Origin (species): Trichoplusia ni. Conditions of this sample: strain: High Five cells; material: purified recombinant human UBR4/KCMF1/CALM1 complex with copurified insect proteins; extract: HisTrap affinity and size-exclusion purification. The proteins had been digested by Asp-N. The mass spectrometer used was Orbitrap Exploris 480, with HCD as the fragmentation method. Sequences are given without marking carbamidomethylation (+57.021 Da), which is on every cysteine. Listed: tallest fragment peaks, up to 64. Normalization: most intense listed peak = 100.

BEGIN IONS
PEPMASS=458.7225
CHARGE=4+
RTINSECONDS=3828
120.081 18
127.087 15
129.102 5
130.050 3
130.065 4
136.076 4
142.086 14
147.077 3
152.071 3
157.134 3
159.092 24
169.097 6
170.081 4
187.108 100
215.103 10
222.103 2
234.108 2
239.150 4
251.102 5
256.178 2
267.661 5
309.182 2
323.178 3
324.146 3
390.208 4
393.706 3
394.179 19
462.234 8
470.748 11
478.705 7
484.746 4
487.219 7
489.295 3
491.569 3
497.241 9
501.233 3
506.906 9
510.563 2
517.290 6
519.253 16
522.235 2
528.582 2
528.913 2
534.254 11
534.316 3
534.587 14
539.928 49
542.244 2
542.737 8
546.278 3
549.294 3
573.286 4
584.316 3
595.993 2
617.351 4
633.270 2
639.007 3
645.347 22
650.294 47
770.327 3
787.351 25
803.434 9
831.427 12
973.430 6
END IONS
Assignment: DVVRNFQWHMERSQ [almost certain, 99%]
Formula: C79H118N26O23S
Calculated mass: 1830.8584 Da
Mass error: +1.4 ppm
Matched intensity: 63%
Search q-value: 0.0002
Protein match: Longitudinals lacking protein-like isoform X1 (LOC113498135, A0A7E5VZW9)
Residues: 224-237
Neutral mass: 1830.861 Da
Residues whose order the peaks leave open: D1-V2, R4-N5, F6-Q7
What each peak is: Imm-F = 120.081; y1-NH3 = 130.050; y1 = 147.077; Imm-W = 159.092; a2 = 187.108; b2 = 215.103; y2 = 234.108; VR internal = 256.178; WH internal = 324.146; y3 = 390.208; y6++ = 394.179; y7-NH3++ = 478.705; y7++ = 487.219; y11+++ = 506.906; VRNF internal = 517.290; y4 = 519.253; y12+++ = 539.928; y8-H2O++ = 542.244; y8-NH3++ = 542.737; RNFQ internal = 546.278; b5 = 584.316; y5-NH3 = 633.270; y5 = 650.294; y6-NH3 = 770.327; y6 = 787.351; y7 = 973.430